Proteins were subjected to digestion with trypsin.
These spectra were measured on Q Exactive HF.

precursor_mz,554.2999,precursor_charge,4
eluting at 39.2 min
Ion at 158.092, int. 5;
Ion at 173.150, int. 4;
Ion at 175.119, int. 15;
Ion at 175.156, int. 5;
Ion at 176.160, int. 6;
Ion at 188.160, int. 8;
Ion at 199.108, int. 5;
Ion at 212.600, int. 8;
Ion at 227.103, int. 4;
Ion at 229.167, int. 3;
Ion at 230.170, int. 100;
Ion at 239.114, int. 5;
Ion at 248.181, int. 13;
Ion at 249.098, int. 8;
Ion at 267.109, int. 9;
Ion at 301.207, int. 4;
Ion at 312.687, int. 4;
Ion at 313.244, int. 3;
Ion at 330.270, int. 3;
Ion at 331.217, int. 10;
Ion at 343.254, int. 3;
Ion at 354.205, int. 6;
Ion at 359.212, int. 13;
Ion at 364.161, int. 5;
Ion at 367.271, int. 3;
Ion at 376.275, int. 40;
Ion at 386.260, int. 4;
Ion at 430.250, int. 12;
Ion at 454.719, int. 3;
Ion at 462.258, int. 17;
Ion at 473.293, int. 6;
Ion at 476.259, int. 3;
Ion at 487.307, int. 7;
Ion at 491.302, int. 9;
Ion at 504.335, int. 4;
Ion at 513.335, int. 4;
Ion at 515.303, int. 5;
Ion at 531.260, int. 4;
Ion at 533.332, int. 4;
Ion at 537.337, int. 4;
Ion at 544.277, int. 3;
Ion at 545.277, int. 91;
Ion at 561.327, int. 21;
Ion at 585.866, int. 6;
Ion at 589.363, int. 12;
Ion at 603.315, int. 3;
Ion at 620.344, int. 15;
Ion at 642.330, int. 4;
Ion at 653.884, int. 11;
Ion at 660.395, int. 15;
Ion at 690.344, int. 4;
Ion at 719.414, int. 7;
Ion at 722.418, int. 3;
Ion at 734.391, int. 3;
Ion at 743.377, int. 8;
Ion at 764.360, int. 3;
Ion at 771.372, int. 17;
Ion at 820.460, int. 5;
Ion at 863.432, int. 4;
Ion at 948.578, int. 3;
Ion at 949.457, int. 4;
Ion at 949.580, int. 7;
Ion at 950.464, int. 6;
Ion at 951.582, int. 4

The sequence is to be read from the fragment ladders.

Precursor at m/z 554.2999 and 4+, hence neutral mass 2213.170 Da.

y ladder from the C-terminus, baseline water + proton = 19.018:
y1 376.275: +357.257 = K(+229.16)
y2 491.302: +115.027 = D
y3 620.344: +129.042 = E
y4 719.414: +99.070 = V
y5 820.460: +101.046 = T
Difference between MH+ and the last y ion: 1393.72 = a stretch of undetermined residues

Starting from a proton (1.007), the b series reads from the N-terminus:
b1 359.212: +358.205 = E with the terminal +229.16
b2 430.250: +71.038 = A
b3 545.277: +115.027 = D
b4 642.330: +97.053 = P
b5 771.372: +129.042 = E

Joining the ladders at b 771.372 and y 820.460: 623.35 = a stretch of undetermined residues

Reading, N- to C-terminus: (+229.16)-EADPE[gap 623.35]TVEDK(+229.16) (unresolved stretches are given as masses).

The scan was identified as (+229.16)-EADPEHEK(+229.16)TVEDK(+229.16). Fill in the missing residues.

623.35 Da is HEK(+229.16), whose residues add up to 623.359.
Its calculated mass is 2213.178 Da, and the precursor gives 2213.170.

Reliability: 0.99
Fragment ions: 230.170 = intact tag, 545.277 = b3, 376.275 = y1, 771.372 = b5, 620.344 = y3, 359.212 = b1, 589.363 = y6^2+, 430.250 = b2, 653.884 = y7^2+, 331.217 = a1, 267.109 = int(EH), 491.302 = y2, 249.098 = int(EH-18), 743.377 = a5, 719.414 = y4, 487.307 = int(EK(+229.16)), 473.293 = y2-18, 820.460 = y5, 239.114 = int(EH-28), 199.108 = int(PE-28), 364.161 = int(PEH), 642.330 = b4, 227.103 = int(PE), 454.719 = b6^2+, 722.418 = y8^2+, 603.315 = y3-17